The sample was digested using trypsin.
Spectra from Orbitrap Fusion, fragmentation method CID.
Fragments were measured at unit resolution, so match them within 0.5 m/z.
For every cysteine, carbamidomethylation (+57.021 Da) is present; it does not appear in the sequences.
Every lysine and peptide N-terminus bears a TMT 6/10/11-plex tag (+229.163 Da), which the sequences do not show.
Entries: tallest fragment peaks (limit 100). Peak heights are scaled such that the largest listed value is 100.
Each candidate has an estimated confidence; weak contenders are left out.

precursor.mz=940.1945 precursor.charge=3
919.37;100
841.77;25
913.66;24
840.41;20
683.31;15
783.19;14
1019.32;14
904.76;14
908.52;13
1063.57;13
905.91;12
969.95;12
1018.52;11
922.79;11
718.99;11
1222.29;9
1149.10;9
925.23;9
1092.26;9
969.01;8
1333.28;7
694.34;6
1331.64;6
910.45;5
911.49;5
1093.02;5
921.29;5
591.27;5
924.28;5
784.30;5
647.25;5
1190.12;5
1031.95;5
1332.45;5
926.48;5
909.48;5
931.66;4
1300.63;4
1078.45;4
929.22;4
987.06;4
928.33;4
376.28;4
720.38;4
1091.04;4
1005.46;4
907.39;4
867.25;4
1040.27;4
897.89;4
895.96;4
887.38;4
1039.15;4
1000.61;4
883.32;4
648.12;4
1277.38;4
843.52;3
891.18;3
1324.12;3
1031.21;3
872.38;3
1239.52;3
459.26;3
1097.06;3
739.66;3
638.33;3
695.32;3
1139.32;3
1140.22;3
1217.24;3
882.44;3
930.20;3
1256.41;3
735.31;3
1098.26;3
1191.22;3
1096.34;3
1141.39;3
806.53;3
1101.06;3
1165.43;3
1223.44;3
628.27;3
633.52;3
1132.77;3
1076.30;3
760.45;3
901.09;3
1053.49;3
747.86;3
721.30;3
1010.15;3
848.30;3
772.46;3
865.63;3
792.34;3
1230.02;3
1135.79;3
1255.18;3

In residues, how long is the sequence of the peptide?
18 residues long.

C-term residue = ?
Lysine [K].

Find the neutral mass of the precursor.
From (m/z − 1.00728) × 3 we get 2817.562 Da.

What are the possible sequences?
LVHDKELAAEDEQVFLM(ox)K
How sure: 99%

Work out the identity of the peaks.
{"840.41": "b11 2+", "683.31": "b8 2+ or y9-H2O 2+", "783.19": "b10 2+", "904.76": "b12 2+", "1063.57": "y14 2+", "1018.52": "b14 2+", "1222.29": "b17 2+", "1149.10": "b16 2+", "1092.26": "b15 2+", "969.01": "b13 2+", "694.34": "b4", "376.28": "y1", "695.32": "b4 isotope", "882.44": "y5"}